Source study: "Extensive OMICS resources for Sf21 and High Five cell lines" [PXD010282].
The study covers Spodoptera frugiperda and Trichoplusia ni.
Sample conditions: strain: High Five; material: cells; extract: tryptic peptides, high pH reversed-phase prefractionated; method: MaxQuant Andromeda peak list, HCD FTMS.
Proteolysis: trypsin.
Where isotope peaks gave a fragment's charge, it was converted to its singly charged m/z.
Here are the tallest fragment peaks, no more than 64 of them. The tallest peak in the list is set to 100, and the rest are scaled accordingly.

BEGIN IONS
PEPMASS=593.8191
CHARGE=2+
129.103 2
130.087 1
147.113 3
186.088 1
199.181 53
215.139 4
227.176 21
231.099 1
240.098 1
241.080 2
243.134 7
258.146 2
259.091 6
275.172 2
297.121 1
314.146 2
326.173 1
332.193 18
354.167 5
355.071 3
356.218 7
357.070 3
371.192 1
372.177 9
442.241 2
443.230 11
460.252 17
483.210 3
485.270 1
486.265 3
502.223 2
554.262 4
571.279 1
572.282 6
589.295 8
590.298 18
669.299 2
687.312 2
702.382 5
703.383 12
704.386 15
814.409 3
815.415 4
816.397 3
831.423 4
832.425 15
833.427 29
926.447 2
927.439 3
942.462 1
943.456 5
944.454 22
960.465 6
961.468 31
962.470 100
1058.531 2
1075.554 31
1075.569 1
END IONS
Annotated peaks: y1 +K at 147.113; y2 +Q at 275.172; y3 +G at 332.193; y4 +Q at 460.252; y5 +E at 589.295; y6 +L at 702.382; y7 +E at 831.423; y8 +E at 960.465; b2 +LL at 227.176; b3 +E at 356.218; y1-H2O at 129.103; y1-NH3 at 130.087; y2-NH3 at 258.146; y4-H2O at 442.241; y4-NH3 at 443.230; y5-H2O at 571.279; y8-H2O at 942.462; a2 at 199.181; int QGQ at 314.146; int LEE-H2O at 354.167; int LEQ at 371.192; int LEE at 372.177
Possible sequences:
1. LLEELEQGQK	99%
Theoretical neutral mass: 1185.6241 Da | Error: -0.4 ppm | Explained intensity: 34% | Bonds covered: 8 of 9